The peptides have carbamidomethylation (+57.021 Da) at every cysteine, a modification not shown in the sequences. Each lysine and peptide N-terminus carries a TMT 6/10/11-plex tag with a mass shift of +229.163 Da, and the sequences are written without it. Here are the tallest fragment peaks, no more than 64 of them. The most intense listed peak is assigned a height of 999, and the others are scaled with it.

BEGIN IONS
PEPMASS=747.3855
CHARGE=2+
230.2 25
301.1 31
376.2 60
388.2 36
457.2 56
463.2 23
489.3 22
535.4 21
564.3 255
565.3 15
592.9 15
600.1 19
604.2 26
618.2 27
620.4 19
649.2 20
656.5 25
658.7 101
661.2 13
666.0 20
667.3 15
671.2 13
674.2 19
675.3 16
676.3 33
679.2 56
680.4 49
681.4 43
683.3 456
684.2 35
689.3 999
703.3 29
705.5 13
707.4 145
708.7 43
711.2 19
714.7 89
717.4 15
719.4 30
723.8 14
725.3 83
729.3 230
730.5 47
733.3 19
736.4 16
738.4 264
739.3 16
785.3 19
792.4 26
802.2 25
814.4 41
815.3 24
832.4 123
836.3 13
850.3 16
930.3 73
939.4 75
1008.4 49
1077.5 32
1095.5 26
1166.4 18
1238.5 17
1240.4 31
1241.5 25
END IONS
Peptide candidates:
  ASS(+79.97)FLDTSK: 95%
PTMs: phosphorylation on S3
Chemical formula: C57[13C]8H107N12[15N]2O23P
Theoretical neutral mass: 1492.7580 Da
Share of listed intensity explained: 29%
Protein match: DmX-like protein 1 (DMXL1, Q9Y485)
Residues: 1894-1902
Measured neutral mass: 1492.756 Da
Order not fixed by the main ion series: none
Assigned peaks:
- b1, 301.1
- y1, 376.2
- b2, 388.2
- b3-H3PO4, 457.2
- y2, 463.2
- y3, 564.3
- y3 13C, 565.3
- b4-H3PO4, 604.2
- y4, 679.2
- b5-H3PO4, 717.4
- p-H2O(2+), 738.4
- y5, 792.4
- b5, 815.3
- b6-H3PO4, 832.4
- b6, 930.3
- y6, 939.4
- y7-H3PO4, 1008.4
- y8-H3PO4, 1095.5

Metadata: The sample was obtained from Homo sapiens. Recorded for this sample: material: liver biopsy; clinical group: chronic hepatitis C virus infection; treatment: before and after direct-acting antiviral therapy mixed in TMT plex. MS instrument: Orbitrap Fusion. MS2 resolution: low (0.5 m/z tolerance).